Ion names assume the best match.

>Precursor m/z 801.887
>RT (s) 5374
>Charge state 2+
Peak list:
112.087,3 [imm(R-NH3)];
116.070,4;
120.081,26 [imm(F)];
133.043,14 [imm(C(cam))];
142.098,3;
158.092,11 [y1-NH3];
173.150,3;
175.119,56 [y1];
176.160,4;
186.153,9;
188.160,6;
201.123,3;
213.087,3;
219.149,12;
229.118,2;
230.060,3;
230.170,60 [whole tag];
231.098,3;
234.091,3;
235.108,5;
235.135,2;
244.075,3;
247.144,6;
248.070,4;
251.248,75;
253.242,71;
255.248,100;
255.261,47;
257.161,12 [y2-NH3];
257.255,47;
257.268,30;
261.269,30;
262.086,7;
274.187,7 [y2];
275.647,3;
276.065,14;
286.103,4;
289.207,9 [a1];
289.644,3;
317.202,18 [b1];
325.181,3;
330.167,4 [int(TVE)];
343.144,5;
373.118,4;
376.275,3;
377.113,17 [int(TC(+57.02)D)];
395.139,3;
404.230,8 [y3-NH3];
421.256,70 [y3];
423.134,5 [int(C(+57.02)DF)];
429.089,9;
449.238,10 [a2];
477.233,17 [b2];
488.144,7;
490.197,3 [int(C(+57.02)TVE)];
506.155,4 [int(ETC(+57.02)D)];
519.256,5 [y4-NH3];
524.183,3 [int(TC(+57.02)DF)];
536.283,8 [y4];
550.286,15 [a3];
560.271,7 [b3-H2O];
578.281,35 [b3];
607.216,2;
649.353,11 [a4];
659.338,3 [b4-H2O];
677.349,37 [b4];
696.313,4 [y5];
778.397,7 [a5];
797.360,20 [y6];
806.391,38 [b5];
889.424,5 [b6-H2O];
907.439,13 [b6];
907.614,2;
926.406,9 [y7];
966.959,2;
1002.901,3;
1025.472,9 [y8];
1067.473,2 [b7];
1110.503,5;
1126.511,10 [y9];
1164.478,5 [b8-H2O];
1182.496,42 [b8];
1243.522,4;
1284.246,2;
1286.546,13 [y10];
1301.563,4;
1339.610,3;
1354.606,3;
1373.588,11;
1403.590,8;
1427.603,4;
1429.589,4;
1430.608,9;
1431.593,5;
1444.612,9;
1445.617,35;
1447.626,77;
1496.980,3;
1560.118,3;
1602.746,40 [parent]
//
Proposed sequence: (+229.16)-SC(+57.02)TVETC(+57.02)DFVR
Assignment confidence: fairly confident
Modified residues: a TMT 6/10/11-plex tag on the N-terminus, carbamidomethylation on C2 and carbamidomethylation on C7
Elemental formula: C63[13C]4H108N17[15N]O23S2
Calculated mass: 1601.7381 Da
Intensity explained: 48%
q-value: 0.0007
Precursor neutral mass: 1601.759 Da
Residues whose order the peaks leave open: none

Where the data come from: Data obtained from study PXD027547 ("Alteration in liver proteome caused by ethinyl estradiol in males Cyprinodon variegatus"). Taxon: Cyprinodon variegatus. Sample details: run type: fraction series; material: liver; sex: male; TMT mix: 5 ethinyl estradiol 100 ng/L pools and 5 solvent control (DMSO) pools; time: 7 days exposure. Protease for the digest: trypsin. What were the spectra measured on? LTQ Orbitrap Elite.